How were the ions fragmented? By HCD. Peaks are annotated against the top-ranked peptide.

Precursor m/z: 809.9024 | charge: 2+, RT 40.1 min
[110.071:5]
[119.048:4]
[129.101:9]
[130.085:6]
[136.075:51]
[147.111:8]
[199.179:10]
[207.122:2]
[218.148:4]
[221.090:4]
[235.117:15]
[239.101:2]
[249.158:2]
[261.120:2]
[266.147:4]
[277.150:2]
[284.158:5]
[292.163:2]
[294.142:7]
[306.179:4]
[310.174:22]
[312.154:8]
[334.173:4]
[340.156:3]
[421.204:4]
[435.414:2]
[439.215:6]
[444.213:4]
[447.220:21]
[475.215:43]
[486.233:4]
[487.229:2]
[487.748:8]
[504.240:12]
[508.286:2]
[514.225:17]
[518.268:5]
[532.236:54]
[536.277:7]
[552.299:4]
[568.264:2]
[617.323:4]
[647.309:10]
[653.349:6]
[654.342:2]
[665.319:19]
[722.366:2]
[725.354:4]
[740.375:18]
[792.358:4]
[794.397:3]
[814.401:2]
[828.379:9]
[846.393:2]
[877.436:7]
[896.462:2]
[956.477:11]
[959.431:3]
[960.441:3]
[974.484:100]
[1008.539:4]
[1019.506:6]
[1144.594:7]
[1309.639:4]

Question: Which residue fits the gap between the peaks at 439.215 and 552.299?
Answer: Spacing 113.084 -> leucine or isoleucine (L/I), residue mass 113.084.

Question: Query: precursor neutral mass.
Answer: 1617.790 Da [(m/z − 1.00728) × 2].

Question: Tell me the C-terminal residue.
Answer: K (lysine).

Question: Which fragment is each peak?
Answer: [(147.111, "y1+ +K"), (310.174, "y2+ +Y"), (439.215, "y3+ +E"), (552.299, "y4+ +L"), (653.349, "y5+ +T"), (740.375, "y6+ +S"), (877.436, "y7+ +H"), (974.484, "y8+ +P"), (487.748, "y8++"), (1144.594, "y10+ +GI"), (312.154, "b3+ +[-17.0265]-QSI"), (475.215, "b4+ +Y"), (532.236, "b5+ +G"), (1309.639, "b12+"), (129.101, "y1-H2O+"), (130.085, "y1-NH3+"), (292.163, "y2-H2O+"), (421.204, "y3-H2O+"), (722.366, "y6-H2O+"), (956.477, "y8-H2O+"), (294.142, "b3-H2O+"), (514.225, "b5-H2O+"), (284.158, "a3+"), (447.220, "a4+"), (504.240, "a5+"), (207.122, "int. PH-CO"), (221.090, "int. YG"), (235.117, "int. PH"), (249.158, "int. IY-CO"), (277.150, "int. IY"), (334.173, "int. IYG"), (536.277, "int. PHSTL"), (665.319, "int. PHSTLE"), (110.071, "immonium H"), (136.075, "immonium Y")]

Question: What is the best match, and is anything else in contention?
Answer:
  [-17.0265]-QSIYGIPHSTLEYK 99%